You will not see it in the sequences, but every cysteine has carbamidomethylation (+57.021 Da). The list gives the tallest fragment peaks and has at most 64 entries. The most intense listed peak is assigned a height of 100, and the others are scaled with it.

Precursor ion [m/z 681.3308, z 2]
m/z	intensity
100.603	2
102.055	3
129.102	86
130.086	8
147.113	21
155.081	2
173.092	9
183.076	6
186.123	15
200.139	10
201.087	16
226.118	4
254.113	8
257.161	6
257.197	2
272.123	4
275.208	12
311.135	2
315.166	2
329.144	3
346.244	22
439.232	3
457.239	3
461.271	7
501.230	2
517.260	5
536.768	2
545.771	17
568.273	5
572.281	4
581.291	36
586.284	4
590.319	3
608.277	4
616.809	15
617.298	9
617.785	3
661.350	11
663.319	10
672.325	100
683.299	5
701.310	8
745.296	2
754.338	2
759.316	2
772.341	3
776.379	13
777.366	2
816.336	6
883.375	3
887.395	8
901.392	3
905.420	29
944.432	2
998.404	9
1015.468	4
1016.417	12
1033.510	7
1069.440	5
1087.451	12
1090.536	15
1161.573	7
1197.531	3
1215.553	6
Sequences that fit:
#1 EAAGKEDAEDAKK	99%
Modifications: none
Theoretical neutral mass: 1360.6470 Da
Error: +0.0 ppm
Bond coverage: 12 of 12
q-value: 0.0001
Order taken from the database: none
Peaks accounted for: a(1) (102.055), y(1)-H2O (129.102), y(1)-NH3 (130.086), y(1) (147.113), a(2) (173.092), b(2)-H2O (183.076), int(GK) (186.123), int(AK) (200.139), b(2) (201.087), b(3)-H2O (254.113), int(AGK) (257.161), y(2)-H2O (257.197), b(3) (272.123), y(2) (275.208), b(4)-H2O (311.135), int(GKE) (315.166), b(4) (329.144), y(3) (346.244), b(5)-H2O (439.232), b(5) (457.239), y(4) (461.271), y(9)²⁺ (517.260), y(10)-H2O²⁺ (536.768), y(10)²⁺ (545.771), b(6)-H2O (568.273), y(11)-H2O²⁺ (572.281), y(11)²⁺ (581.291), b(6) (586.284), y(5) (590.319), b(12)²⁺ (608.277), y(12)²⁺ (616.809), y(6) (661.350), p-H2O²⁺ (672.325), b(7)-H2O (683.299), b(7) (701.310), b(8)-H2O (754.338), b(8) (772.341), y(7) (776.379), b(9)-H2O (883.375), b(9) (901.392), y(8) (905.420), b(10)-H2O (998.404), b(10) (1016.417), y(9) (1033.510), b(11)-H2O (1069.440), b(11) (1087.451), y(10) (1090.536), y(11) (1161.573), b(12)-H2O (1197.531), b(12) (1215.553)

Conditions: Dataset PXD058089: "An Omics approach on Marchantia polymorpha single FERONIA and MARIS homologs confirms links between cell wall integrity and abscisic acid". This one is from Marchantia polymorpha. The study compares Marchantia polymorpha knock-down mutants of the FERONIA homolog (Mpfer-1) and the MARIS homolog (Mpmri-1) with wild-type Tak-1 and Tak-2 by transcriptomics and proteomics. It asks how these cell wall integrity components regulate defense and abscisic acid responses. Protease: trypsin. The peptide ions were fragmented by HCD; the mass spectrometer was Q Exactive Plus.